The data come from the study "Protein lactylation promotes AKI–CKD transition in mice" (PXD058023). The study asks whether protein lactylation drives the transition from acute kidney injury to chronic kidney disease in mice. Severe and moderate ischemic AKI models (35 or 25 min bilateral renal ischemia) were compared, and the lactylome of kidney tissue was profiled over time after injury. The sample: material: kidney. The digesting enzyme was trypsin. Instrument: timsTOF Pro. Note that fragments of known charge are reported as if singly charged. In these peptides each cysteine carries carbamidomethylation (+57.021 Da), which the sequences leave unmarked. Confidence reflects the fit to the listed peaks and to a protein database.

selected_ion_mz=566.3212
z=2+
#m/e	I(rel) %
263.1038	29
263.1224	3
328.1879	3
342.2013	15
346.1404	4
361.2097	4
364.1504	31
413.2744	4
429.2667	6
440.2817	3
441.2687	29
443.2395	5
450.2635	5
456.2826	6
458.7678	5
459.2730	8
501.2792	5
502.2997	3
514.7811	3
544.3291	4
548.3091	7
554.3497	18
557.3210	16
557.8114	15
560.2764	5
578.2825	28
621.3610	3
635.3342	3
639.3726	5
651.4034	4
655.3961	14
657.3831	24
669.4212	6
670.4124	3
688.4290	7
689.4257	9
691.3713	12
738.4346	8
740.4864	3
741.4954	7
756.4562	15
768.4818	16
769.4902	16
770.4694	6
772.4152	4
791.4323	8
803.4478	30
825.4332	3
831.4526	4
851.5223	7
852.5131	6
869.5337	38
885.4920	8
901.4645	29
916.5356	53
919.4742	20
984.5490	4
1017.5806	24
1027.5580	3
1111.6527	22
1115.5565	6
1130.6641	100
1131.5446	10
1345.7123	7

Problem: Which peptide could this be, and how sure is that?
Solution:
- LVEVIK(+86.04)TPM(+15.99)	probable

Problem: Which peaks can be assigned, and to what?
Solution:
263.1038  y2
342.2013  b3
346.1404  y3-18
364.1504  y3
413.2744  a4
429.2667  internal IK(+86.04)T
441.2687  b4
554.3497  b5
557.3210  prec-18^2+
557.8114  prec-17^2+
560.2764  y4-18
578.2825  y4
691.3713  y5
740.4864  a6
768.4818  b6
772.4152  y6-18
851.5223  b7-18
852.5131  b7-17
869.5337  b7
901.4645  y7-18
919.4742  y7

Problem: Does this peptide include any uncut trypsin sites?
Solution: There are none.

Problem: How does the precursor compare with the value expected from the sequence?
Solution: The computed m/z is 566.3201; the error is therefore +1.9 ppm.

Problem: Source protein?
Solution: Hydroxyacyl-coenzyme A dehydrogenase, mitochondrial (Hadh, Q61425), residues 180 to 188.